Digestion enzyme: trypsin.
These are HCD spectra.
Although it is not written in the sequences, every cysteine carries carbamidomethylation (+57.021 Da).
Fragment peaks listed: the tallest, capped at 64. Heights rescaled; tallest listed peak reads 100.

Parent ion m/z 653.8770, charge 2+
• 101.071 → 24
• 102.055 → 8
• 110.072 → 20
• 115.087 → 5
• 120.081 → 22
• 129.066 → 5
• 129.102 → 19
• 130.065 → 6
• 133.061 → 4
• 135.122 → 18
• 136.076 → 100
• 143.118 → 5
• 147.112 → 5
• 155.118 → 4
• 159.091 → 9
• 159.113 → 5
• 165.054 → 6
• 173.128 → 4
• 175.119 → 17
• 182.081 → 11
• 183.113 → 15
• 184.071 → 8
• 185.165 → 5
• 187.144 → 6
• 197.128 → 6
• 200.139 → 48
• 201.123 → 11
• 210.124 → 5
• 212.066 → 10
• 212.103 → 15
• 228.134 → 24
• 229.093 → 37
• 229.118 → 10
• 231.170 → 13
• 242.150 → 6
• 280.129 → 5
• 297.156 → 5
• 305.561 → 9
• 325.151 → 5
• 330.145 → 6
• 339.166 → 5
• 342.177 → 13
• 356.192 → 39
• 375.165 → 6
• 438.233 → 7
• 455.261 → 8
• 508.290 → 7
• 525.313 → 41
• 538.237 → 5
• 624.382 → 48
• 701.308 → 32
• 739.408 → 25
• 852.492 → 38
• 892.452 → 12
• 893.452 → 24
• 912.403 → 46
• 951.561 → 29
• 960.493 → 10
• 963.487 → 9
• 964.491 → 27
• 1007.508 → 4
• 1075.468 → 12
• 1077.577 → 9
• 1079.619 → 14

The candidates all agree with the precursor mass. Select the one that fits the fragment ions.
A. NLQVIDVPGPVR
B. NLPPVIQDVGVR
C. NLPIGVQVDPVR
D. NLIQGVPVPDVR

A, i.e. NLQVIDVPGPVR.

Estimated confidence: 0.99
Fragment matches:
y1 +R: 175.12
y5: 525.31
y6 +V: 624.38
y7 +D: 739.41
y8 +I: 852.49
y9 +V: 951.56
y10 +Q: 1079.62
b2 +NL: 228.13
b3 +Q: 356.19
b4 +V: 455.26
y5-NH3: 508.29
b2-H2O: 210.12
b3-NH3: 339.17
b4-NH3: 438.23
a2: 200.14
immonium Q: 101.07